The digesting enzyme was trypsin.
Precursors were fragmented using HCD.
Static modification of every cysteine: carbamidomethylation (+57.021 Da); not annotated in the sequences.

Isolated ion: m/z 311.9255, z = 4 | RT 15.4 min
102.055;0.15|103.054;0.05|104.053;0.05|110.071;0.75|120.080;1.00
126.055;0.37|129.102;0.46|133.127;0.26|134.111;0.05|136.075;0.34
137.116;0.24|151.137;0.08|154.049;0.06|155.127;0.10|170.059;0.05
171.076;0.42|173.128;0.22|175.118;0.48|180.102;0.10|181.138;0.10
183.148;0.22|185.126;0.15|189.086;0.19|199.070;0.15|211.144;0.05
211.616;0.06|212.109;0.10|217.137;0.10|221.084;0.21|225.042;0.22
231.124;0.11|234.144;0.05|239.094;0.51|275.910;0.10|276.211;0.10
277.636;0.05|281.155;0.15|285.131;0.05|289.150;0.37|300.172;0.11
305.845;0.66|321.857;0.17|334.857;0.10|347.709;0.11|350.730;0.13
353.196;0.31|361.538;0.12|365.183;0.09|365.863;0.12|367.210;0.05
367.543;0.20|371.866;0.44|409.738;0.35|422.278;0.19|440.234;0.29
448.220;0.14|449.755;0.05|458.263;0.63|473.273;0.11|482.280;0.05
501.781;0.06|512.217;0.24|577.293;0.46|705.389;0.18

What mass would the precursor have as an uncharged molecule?
A neutral mass of 1243.673 Da follows from (m/z − 1.00728) × 4.

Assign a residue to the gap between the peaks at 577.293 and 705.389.
Subtraction gives 128.096, which matches the residue mass of lysine (K) (128.095).

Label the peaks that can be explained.
175.12,y1 +R
440.23,y3 +QH
577.29,y4 +H
289.15,y4(2+)
705.39,y5 +K
353.20,y5(2+)
409.74,y6(2+) +L
458.26,y7(2+) +P
305.85,y7(3+)
501.78,y8(2+) +S
334.86,y8(3+)
212.11,y3-NH3(2+)
449.76,y7-NH3(2+)
102.06,imm. E
110.07,imm. H

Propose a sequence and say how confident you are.
IESPLKHQHR
Match confidence: 99%

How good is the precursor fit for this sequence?
Expected m/z 311.9269; deviation -4.5 ppm.

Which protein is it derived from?
mRNA export factor RAE1 (RAE1, P78406), residues 207 to 216.